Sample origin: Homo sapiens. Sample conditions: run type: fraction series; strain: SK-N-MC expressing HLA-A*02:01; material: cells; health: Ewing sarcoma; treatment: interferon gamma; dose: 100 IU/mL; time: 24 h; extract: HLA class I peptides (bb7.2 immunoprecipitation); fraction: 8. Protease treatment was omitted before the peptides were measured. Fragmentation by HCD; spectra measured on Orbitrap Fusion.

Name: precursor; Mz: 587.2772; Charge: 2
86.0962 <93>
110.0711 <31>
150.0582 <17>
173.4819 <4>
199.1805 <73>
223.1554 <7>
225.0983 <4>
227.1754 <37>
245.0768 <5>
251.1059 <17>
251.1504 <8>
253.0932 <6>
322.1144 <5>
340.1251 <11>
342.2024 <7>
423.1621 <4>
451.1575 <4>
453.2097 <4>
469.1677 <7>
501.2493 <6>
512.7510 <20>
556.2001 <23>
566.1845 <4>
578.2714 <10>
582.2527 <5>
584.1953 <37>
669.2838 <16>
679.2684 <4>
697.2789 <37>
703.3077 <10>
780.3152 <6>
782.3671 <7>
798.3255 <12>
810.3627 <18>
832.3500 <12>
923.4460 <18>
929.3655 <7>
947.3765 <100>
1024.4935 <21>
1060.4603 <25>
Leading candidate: ILDESDHITM
Certainty: high, 99%
Alternative assignments: none in contention
Cleavages seen: 8 of 9; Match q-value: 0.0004; Taxon: Homo sapiens
Fragment matches: 150.0582 = y1 +M, 251.1059 = y2 +T, 501.2493 = y4 +HI, 703.3077 = y6 +SD, 832.3500 = y7 +E, 947.3765 = y8 +D, 1060.4603 = y9 +L, 227.1754 = b2 +IL, 342.2024 = b3 +D, 810.3627 = b7, 923.4460 = b8 +I, 1024.4935 = b9 +T, 512.7510 = b9²⁺, 929.3655 = y8-H2O, 199.1805 = a2, 782.3671 = a7, 578.2714 = precursor-H2O²⁺, 223.1554 = HI-CO internal, 225.0983 = DH-CO internal, 245.0768 = DE internal, 251.1504 = HI internal, 253.0932 = DH internal, 322.1144 = SDH-H2O internal, 340.1251 = SDH internal, 453.2097 = SDHI internal, 469.1677 = ESDH internal, 86.0962 = immonium L/I, 110.0711 = immonium H